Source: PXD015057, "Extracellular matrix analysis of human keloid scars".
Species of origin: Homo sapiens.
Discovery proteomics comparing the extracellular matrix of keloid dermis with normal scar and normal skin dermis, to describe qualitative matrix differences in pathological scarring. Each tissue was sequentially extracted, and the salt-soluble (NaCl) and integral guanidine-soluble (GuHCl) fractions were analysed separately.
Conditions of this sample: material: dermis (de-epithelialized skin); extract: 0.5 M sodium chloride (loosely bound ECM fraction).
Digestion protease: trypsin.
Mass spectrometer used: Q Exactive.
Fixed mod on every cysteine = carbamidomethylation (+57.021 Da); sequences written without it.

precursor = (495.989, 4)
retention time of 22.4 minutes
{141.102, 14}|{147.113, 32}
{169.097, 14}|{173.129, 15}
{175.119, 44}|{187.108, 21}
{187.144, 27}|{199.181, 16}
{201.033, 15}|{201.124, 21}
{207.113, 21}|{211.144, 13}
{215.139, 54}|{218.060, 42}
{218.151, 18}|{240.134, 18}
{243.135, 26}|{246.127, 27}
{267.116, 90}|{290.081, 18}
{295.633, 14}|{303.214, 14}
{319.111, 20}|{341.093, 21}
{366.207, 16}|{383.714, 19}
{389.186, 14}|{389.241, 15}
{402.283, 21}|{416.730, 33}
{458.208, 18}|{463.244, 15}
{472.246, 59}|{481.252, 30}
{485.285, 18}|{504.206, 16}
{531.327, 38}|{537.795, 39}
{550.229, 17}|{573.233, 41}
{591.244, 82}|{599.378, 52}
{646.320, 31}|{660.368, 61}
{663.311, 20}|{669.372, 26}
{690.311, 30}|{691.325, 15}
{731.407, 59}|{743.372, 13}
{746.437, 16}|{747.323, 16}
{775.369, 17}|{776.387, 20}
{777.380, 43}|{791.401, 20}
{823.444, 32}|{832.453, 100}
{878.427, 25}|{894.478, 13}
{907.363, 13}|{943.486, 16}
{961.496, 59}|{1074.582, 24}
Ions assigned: y1 (175.119), y2 (303.214), y3 (402.283), y4 (531.327), y5 (660.368), y6 (731.407), y6 2+ (366.207), y7 (832.453), y7 2+ (416.730), y8 (961.496), y8 2+ (481.252), y9 (1074.582), y9 2+ (537.795), y11 2+ (646.320), b3 (389.186), b5 (591.244), b6 (690.311), b8 (907.363), y8-H2O (943.486), y8-H2O 2+ (472.246), b5-H2O (573.233), internal SV-H2O (169.097), internal SV (187.108), internal LE-CO (215.139), internal GC (218.060), internal LE (243.135)
Sequence: KMEDSVGCLETAEEVKR
Probability: 99%
Modifications: only the fixed ones
Formula: C80H137N23O31S2
Monoisotopic mass: 1979.9292 Da
Bond coverage: 12 of 16
Species: Homo sapiens
Measured neutral mass: 1979.927 Da
Order taken from the database: K1-E3, D4-S5, G7-C8